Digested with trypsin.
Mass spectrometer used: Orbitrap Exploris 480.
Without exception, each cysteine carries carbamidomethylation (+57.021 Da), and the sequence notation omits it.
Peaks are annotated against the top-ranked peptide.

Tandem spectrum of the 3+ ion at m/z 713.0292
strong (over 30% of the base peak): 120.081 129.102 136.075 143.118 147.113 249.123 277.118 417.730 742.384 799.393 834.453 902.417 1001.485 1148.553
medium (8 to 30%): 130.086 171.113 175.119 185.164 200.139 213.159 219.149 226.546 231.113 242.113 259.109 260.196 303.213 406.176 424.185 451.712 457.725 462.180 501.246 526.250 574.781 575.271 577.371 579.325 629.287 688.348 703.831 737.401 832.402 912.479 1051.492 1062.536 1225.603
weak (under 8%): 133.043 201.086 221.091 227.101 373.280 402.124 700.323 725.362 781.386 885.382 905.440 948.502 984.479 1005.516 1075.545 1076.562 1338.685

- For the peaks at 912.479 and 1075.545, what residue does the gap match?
  Spacing 163.066 -> tyrosine (Y), residue mass 163.063.

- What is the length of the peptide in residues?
  Residue count: 20.

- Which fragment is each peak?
  120.081 (imm. F) | 129.102 (y1-H2O) | 130.086 (y1-NH3) | 133.043 (imm. C(cam)) | 136.075 (imm. Y) | 143.118 (a2) | 147.113 (y1) | 171.113 (b2) | 185.164 (internal-VI-CO) | 213.159 (internal-VI) | 221.091 (internal-YG) | 260.196 (y2) | 373.280 (y3) | 402.124 (internal-NDGD) | 417.730 (y7^2+) | 462.180 (internal-PCGF) | 577.371 (y5) | 688.348 (internal-PCGFLI) | 700.323 (b7) | 737.401 (y6) | 781.386 (b8-H2O) | 799.393 (b8) | 834.453 (y7) | 912.479 (b9) | 948.502 (y8) | 1005.516 (y9) | 1062.536 (y10) | 1075.545 (b10) | 1225.603 (y11) | 1338.685 (y12)

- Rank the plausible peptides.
  GINDGDKVIYGGNPCGFLIK
Confidence: 99%
Close rivals: none